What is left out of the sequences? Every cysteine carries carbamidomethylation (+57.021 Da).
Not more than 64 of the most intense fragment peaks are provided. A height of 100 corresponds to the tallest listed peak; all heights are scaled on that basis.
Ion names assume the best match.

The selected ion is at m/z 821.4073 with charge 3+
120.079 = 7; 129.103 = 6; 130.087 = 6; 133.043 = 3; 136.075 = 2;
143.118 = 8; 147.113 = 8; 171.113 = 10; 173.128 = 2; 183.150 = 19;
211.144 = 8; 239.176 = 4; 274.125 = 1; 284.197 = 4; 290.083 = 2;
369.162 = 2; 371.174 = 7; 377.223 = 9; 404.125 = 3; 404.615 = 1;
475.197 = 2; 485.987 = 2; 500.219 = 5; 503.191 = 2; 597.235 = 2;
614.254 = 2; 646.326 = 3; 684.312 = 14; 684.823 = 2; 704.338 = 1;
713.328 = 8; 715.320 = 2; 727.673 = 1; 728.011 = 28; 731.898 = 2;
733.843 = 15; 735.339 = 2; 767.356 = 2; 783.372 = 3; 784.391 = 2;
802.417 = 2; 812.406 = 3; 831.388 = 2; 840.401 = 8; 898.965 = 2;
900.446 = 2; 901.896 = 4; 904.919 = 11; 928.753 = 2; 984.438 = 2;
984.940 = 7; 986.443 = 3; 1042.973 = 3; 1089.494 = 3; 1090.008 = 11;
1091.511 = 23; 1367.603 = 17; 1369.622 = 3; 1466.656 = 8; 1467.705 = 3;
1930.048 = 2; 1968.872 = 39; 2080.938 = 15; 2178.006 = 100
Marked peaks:
- y17, 1968.872
- y12, 1367.603
- y13^2+, 733.843
- y12^2+, 684.312
- y19^2+, 1090.008
- y16^2+, 904.919
- b2, 171.113
- y3, 377.223
- y15^2+, 840.401
- a2, 143.118
- y1, 147.113
- int. PLCENV, 713.328
- int. PLC, 371.174
- y17^2+, 984.940
- immonium F, 120.079
- y1-17, 130.087
- y1-18, 129.103
- int. PLCE, 500.219
- b3, 284.197
- y14^2+, 783.372
- int. CEN, 404.125
- immonium C(cam), 133.043
- y6, 646.326
- y7, 802.417
- int. CENV, 503.191
- y15-18^2+, 831.388
Call: GLIPLCENVVGCNSFRPGDMVK, almost certain
Mods: only the fixed ones | Molecular formula: C105H172N30O32S3 | Calculated mass: 2461.1916 Da | Mass error: +3.4 ppm | Share of listed intensity explained: 45% | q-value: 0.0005 | From protein: Cytosol aminopeptidase (S-Lap1, Q9VSM6) | Taxon: Drosophila melanogaster | Observed mass: 2461.200 Da | Order not shown by the fragments: G1-L2, P4-L5, G11-F15, P17-D19, M20-V21

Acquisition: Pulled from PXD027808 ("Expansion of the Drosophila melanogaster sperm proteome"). Material from Drosophila melanogaster was analysed. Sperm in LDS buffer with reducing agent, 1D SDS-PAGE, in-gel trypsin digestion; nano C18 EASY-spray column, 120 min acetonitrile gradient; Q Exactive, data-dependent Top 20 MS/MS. Sample conditions: strain: w1118; material: sperm from seminal vesicles; time: 7 days old; medium: cornmeal medium. Enzymatic digestion was performed using trypsin. These spectra were measured on Q Exactive.